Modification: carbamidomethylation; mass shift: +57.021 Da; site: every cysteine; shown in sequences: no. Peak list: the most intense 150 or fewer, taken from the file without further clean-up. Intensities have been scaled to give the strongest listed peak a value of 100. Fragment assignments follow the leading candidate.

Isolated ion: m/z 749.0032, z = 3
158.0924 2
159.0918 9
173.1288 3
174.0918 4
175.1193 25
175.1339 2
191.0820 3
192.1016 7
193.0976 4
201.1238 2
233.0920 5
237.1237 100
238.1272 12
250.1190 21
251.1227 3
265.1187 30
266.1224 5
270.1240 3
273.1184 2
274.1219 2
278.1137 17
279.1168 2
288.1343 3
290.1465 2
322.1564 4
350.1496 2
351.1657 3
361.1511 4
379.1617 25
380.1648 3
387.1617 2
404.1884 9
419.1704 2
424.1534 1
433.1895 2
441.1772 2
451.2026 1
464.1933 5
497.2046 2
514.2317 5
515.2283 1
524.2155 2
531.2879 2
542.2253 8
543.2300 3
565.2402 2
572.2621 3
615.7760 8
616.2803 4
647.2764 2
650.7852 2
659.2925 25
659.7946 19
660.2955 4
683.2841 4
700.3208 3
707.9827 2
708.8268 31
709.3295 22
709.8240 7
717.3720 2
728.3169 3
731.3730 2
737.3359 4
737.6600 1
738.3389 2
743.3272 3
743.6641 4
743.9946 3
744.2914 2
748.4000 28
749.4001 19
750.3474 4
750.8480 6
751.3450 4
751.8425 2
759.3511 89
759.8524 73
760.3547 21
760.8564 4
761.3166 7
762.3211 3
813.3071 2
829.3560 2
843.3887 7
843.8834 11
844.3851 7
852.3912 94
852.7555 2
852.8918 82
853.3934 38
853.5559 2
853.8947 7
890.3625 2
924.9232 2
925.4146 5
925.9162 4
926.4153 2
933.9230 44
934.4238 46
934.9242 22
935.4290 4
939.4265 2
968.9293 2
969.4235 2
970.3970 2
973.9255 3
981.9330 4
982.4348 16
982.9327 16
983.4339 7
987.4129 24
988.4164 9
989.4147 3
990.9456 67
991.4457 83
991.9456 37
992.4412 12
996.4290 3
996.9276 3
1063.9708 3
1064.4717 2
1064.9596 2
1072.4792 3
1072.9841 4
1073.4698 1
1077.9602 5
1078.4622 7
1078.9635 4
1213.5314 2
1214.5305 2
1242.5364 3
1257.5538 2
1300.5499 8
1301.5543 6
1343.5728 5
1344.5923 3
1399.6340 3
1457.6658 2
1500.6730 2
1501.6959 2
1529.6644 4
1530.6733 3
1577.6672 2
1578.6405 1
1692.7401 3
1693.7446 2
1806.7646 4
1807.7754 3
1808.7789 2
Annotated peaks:
y1 +R 175.1193
y2 +D 290.1465
y3 +N 404.1884
y5 +NE 647.2764
y6 +N 761.3166
y7 +E 890.3625
y8 +P 987.4129
y9 2+ +R 572.2621
y10 2+ +S 615.7760
y11 2+ +S 659.2925
y12 2+ +V 708.8268
y13 2+ +T 759.3511
y14 2+ +W 852.3912
y15 2+ +Y 933.9230
y16 2+ +N 990.9456
y17 2+ +Y 1072.4792
b2 +TY 265.1187
b3 +N 379.1617
b4 +Y 542.2253
b6 +WT 829.3560
y1-NH3 158.0924
y2-NH3 273.1184
y3-NH3 387.1617
y6-NH3 744.2914
y10-NH3 1213.5314
y11-NH3 1300.5499
y11-NH3 2+ 650.7852
y12-NH3 1399.6340
y12-NH3 2+ 700.3208
y13-NH3 1500.6730
y14-H2O 2+ 843.3887
y14-NH3 2+ 843.8834
y15-H2O 2+ 924.9232
y15-NH3 2+ 925.4146
y16-H2O 2+ 981.9330
y16-NH3 2+ 982.4348
y17-NH3 2+ 1063.9708
b3-H2O 361.1511
b4-H2O 524.2155
a2 237.1237
a3 351.1657
a4 514.2317
p-NH3 3+ 743.3272
internal TV-CO 173.1288
internal TV 201.1238
internal YN-CO 250.1190
internal WT-H2O 270.1240
internal YN 278.1137
internal WT 288.1343
internal YW-CO 322.1564
internal YW 350.1496
internal YNY 441.1772
internal NYW 464.1933
internal NYWT 565.2402
imm(W) 159.0918
a2 isotope 238.1272
internal YN-CO isotope 251.1227
b2 isotope 266.1224
internal YN isotope 279.1168
b3 isotope 380.1648
b4 isotope 543.2300
y10 2+ isotope 616.2803
y11 2+ isotope 659.7946
y11 2+ 2nd isotope 660.2955
y12 2+ isotope 709.3295
p-NH3 3+ isotope 743.6641
p-NH3 3+ 2nd isotope 743.9946
y13 2+ isotope 759.8524
y13 2+ 2nd isotope 760.3547
y13 2+ 3rd isotope 760.8564
y6 isotope 762.3211
y14-NH3 2+ isotope 844.3851
y14 2+ isotope 852.8918
y14 2+ 2nd isotope 853.3934
y14 2+ 3rd isotope 853.8947
y15-NH3 2+ isotope 925.9162
y15-NH3 2+ 2nd isotope 926.4153
y15 2+ isotope 934.4238
y15 2+ 2nd isotope 934.9242
y15 2+ 3rd isotope 935.4290
y16-NH3 2+ isotope 982.9327
y16-NH3 2+ 2nd isotope 983.4339
y8 isotope 988.4164
y8 2nd isotope 989.4147
y16 2+ isotope 991.4457
y16 2+ 2nd isotope 991.9456
y16 2+ 3rd isotope 992.4412
y17-NH3 2+ isotope 1064.4717
y17 2+ isotope 1072.9841
y10-NH3 isotope 1214.5305
y11-NH3 isotope 1301.5543
Leading candidate: TYNYWTVSSRPENNENDR [almost certain, 99%]
Modifications: none | Calculated mass: 2243.9832 Da | Share of listed intensity explained: 87% | Backbone bonds with an ion: 16 of 17 | Residues whose order the peaks leave open: N14-E15

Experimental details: Proteolytic enzyme: trypsin. Fragmentation was carried out by HCD.